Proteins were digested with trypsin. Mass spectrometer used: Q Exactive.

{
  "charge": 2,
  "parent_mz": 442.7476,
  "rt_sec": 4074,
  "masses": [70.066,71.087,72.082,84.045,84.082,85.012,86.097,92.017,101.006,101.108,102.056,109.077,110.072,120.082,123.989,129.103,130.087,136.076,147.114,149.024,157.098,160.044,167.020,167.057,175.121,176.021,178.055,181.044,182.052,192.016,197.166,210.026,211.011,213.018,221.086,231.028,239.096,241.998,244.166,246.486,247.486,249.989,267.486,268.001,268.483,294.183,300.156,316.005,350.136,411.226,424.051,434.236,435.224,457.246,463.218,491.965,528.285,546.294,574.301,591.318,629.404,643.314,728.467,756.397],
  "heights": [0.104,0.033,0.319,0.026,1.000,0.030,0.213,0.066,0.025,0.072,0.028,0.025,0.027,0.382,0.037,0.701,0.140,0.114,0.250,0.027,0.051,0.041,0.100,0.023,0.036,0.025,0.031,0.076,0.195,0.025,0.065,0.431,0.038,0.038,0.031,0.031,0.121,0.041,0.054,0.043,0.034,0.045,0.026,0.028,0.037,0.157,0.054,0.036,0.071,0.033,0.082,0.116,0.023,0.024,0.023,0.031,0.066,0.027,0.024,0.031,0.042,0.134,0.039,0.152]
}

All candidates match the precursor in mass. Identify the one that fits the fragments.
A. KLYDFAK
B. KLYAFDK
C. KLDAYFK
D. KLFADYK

KLDAYFK (C).

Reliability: firm, 99%
Marked peaks: 84.082 imm K-NH3, 129.103 y1-H2O, 120.082 imm F, 147.114 y1, 86.097 imm L/I, 294.183 y2, 756.397 y6, 130.087 y1-NH3, 643.314 y5, 434.236 precursor-NH3^2, 136.076 imm Y, 101.108 a1, 350.136 int(DAY), 528.285 y4, 300.156 int(LDA), 411.226 b4-NH3, 591.318 b5, 457.246 y3, 463.218 int(LDAY)